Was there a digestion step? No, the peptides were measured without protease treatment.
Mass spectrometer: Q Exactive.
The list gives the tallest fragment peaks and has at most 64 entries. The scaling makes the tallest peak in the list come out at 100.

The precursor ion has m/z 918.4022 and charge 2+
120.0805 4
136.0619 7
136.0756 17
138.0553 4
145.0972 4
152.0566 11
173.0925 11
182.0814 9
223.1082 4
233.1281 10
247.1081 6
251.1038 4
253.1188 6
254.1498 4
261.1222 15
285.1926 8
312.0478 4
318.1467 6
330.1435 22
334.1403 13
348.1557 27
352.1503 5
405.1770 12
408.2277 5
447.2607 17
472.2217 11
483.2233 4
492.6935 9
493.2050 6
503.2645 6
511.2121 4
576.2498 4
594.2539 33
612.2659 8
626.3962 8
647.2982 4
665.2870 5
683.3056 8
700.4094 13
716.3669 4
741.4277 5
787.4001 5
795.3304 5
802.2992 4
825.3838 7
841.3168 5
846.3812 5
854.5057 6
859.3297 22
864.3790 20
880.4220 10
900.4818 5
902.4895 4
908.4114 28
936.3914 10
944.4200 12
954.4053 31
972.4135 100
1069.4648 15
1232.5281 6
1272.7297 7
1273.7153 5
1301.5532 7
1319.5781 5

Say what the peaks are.
136.0756: imm. Y, 182.0814: y1, 253.1188: y2, 318.1467: internal PYG, 330.1435: internal PYS-18, 334.1403: internal SYT-18, 348.1557: internal PYS, 352.1503: internal SYT, 405.1770: internal PYGS, 612.2659: internal PYSYT, 683.3056: internal PYSYTA, 795.3304: b8-64, 841.3168: b8-18, 859.3297: b8, 864.3790: y7, 908.4114: b9-64, 944.4200: a9, 954.4053: b9-18, 972.4135: b9, 1069.4648: b10, 1232.5281: b11, 1301.5532: b12-18

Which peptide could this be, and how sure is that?
M[Oxidation]PYGSSYGIPYSYTAY, secure